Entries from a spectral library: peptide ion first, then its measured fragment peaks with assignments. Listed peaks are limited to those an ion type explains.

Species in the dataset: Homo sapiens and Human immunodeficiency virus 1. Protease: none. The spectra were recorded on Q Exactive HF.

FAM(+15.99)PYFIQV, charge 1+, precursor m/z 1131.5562
* m/z 246.144 intensidad 4 (y2)
* m/z 366.148 intensidad 13 (b3)
* m/z 408.192 intensidad 22 (int(PYF))
* m/z 521.276 intensidad 12 (int(PYFI))
* m/z 555.227 intensidad 6 (int(M(+15.99)PYF))
* m/z 598.270 intensidad 9 (a5)
* m/z 626.263 intensidad 19 (b5)
* m/z 649.333 intensidad 27 (int(PYFIQ))
* m/z 709.334 intensidad 25 (b6-CH4SO)
* m/z 745.339 intensidad 7 (a6)
* m/z 749.386 intensidad 8 (y6-NH3)
* m/z 766.413 intensidad 100 (y6)
* m/z 773.332 intensidad 53 (b6)
* m/z 822.417 intensidad 39 (b7-CH4SO)
* m/z 858.419 intensidad 15 (a7)
* m/z 886.415 intensidad 73 (b7)
* m/z 913.448 intensidad 18 (y7)
* m/z 950.473 intensidad 13 (b8-CH4SO)
* m/z 1014.471 intensidad 29 (b8)
* m/z 1067.554 intensidad 16 (parent-CH4SO)
* m/z 1113.539 intensidad 7 (parent-H2O)
Posterior probability: 0.99

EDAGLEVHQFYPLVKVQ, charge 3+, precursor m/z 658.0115
* m/z 136.076 intensidad 54 (Y immonium)
* m/z 147.077 intensidad 6 (y1)
* m/z 217.082 intensidad 5 (a2)
* m/z 227.066 intensidad 9 (b2-H2O)
* m/z 245.077 intensidad 10 (b2)
* m/z 246.145 intensidad 7 (y2)
* m/z 298.104 intensidad 10 (b3-H2O)
* m/z 310.213 intensidad 11 (int(PLV))
* m/z 355.125 intensidad 22 (b4-H2O)
* m/z 365.193 intensidad 4 (int(VHQ))
* m/z 374.240 intensidad 23 (y3)
* m/z 438.308 intensidad 16 (int(PLVK))
* m/z 468.209 intensidad 10 (b5-H2O)
* m/z 473.308 intensidad 17 (y4)
* m/z 494.237 intensidad 6 (int(EVHQ))
* m/z 537.376 intensidad 23 (int(PLVKV))
* m/z 586.392 intensidad 9 (y5)
* m/z 597.251 intensidad 6 (b6-H2O)
* m/z 683.445 intensidad 100 (y6)
* m/z 833.378 intensidad 6 (b8-H2O)
* m/z 846.508 intensidad 11 (y7)
* m/z 961.438 intensidad 26 (b9-H2O)
* m/z 993.577 intensidad 6 (y8)
* m/z 1108.506 intensidad 41 (b10-H2O)
* m/z 1121.635 intensidad 4 (y9)
* m/z 1126.518 intensidad 8 (b10)
* m/z 1258.696 intensidad 10 (y10)
* m/z 1271.571 intensidad 8 (b11-H2O)
* m/z 1289.583 intensidad 4 (b11)
* m/z 1486.806 intensidad 6 (y12)
* m/z 1656.912 intensidad 8 (y14)
* m/z 1727.947 intensidad 7 (y15)
Posterior probability: 0.99